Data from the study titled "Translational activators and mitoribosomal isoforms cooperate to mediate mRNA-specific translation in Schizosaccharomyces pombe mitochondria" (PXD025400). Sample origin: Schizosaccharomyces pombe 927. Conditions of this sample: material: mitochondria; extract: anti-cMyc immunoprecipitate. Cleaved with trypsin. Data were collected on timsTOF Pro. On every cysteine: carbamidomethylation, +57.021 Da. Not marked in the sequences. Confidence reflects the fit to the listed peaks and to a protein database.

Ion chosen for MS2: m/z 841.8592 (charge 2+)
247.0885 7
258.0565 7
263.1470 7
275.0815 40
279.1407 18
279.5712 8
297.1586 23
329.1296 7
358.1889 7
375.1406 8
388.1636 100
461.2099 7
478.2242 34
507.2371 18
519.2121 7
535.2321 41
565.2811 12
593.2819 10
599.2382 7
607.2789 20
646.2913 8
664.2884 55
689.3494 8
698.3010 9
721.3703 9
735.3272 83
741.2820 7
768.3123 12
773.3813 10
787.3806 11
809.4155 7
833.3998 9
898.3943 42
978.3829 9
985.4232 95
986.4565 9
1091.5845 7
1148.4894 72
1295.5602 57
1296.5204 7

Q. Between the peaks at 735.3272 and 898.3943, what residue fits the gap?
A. The separation is 163.0671, consistent with tyrosine (Y) at residue mass 163.0633.

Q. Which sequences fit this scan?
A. NCIFYSYAGESESR
Conf.: very strong, 99%

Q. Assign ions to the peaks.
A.
478.2242  y4
607.2789  y5
664.2884  y6
735.3272  y7
898.3943  y8
985.4232  y9
1148.4894  y10
1295.5602  y11
275.0815  b2
388.1636  b3
535.2321  b4
698.3010  b5
646.2913  y6-H2O
258.0565  b2-NH3
768.3123  b6-NH3
247.0885  a2
507.2371  a4

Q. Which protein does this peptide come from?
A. Oxysterol-binding protein-like protein 1 (obp1, O94512), residues 397 to 410.

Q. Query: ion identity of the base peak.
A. m/z 388.1636 corresponds to b3, i.e. the first 3 residues (NCI), charge 1+.